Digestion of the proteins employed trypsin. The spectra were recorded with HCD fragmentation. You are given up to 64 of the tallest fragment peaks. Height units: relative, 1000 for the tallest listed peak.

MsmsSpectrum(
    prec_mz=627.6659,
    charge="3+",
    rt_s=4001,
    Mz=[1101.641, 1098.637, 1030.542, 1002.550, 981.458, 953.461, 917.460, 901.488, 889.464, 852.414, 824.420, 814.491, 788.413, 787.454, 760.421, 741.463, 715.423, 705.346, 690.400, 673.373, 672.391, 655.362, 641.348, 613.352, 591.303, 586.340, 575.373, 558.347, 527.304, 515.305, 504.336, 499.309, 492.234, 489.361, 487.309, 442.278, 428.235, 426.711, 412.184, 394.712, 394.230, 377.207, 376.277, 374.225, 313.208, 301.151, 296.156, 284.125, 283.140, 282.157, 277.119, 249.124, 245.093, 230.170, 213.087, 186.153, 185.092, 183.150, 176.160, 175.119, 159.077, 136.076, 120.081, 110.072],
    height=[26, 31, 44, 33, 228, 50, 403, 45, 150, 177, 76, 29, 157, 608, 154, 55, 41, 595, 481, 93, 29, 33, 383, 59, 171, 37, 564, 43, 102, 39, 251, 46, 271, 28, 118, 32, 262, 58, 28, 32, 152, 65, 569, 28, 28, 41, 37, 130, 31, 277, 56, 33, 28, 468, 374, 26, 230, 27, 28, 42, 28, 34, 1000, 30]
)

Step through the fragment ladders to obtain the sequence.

The precursor, m/z 627.6659 with charge state 3+, has neutral mass 1879.976 Da.

We read the y series from the C-terminus, starting from water plus a proton (19.018):
y1 376.277: +357.259 = K(+229.16)
y2 504.336: +128.059 = Q
y3 575.373: +71.037 = A
y4 690.400: +115.027 = D
y5 787.454: +97.054 = P
Step from the last y ion to MH+: 1093.53 = a gap that this step does not resolve

The b ladder begins at 1.007 (a proton) and is read from the N-terminus:
b1 377.207: +376.200 = M(+15.99) with the terminal +229.16
b2 492.234: +115.027 = D
b3 591.303: +99.069 = V
b4 705.346: +114.043 = N
b5 852.414: +147.068 = F
b6 981.458: +129.044 = E

Between the cleavages of b 981.458 and y 787.454, by the precursor mass: 113.08 = L/I

For the matched peptide, [TMT6plex]-M[Oxidation]DVNFEIPDAQK[TMT6plex], the calculated mass is 1879.976 Da. The mass differences alone cannot distinguish L from I.

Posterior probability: 99%
Assigned peaks:
immonium F 120.081
y5 787.454
b4 705.346
y1 376.277
y3 575.373
y4 690.400
tag ion 230.170
b6-CH4SO 917.460
b4-CH4SO 641.348
int(PD) 213.087
b2 492.234
b2-CH4SO 428.235
y2 504.336
int(PD-CO) 185.092
b6 981.458
b5 852.414
b3 591.303
b5-CH4SO 788.413
y5++ 394.230
int(PDA) 284.125
y2-NH3 487.309
b3-CH4SO 527.304
y4-NH3 673.373
a5 824.420
b1 377.207
int(FE) 277.119
a6 953.461
b7-CH4SO 1030.542
y3-NH3 558.347
int(FE-CO) 249.124
y4-H2O 672.391
int(PDAQ) 412.184